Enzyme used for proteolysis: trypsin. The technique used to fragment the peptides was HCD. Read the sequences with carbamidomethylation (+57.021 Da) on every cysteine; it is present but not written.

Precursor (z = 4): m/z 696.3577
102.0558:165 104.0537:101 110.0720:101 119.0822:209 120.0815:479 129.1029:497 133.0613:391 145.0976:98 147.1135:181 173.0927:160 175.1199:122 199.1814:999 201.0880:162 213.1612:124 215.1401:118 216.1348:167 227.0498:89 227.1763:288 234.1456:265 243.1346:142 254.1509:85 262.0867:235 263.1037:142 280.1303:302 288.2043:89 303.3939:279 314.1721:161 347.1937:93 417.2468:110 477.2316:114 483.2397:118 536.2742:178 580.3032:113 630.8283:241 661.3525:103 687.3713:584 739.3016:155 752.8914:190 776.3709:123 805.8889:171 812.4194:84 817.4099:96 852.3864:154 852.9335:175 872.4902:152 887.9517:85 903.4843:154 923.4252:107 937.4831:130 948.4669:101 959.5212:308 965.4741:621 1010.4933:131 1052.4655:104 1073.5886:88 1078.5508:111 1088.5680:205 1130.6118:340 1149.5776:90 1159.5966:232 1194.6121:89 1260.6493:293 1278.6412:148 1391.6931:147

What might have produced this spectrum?
LIEQHSQEIAEIMTAESGKPINESK, probability 99%

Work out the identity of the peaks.
immonium E = 102.0558; immonium M = 104.0537; immonium H = 110.0720; y1-H2O+ = 129.1029; y1+ = 147.1135; y3-H2O++ = 173.0927; a2+ = 199.1814; int. AE = 201.0880; int. IE-CO = 215.1401; y2-H2O+ = 216.1348; b2+ = 227.1763; y2+ = 234.1456; int. IE = 243.1346; int. EIA = 314.1721; y4+ = 477.2316; b8++ = 483.2397; y10-NH3++ = 536.2742; y11++ = 580.3032; y12++ = 630.8283; y6+ = 687.3713; y14++ = 752.8914; b14++ = 812.4194; y15++ = 817.4099; y16++ = 852.9335; y8+ = 872.4902; a8+ = 937.4831; y9+ = 959.5212; b8+ = 965.4741; b9+ = 1078.5508; y10+ = 1088.5680; y11+ = 1159.5966; y12+ = 1260.6493; b11+ = 1278.6412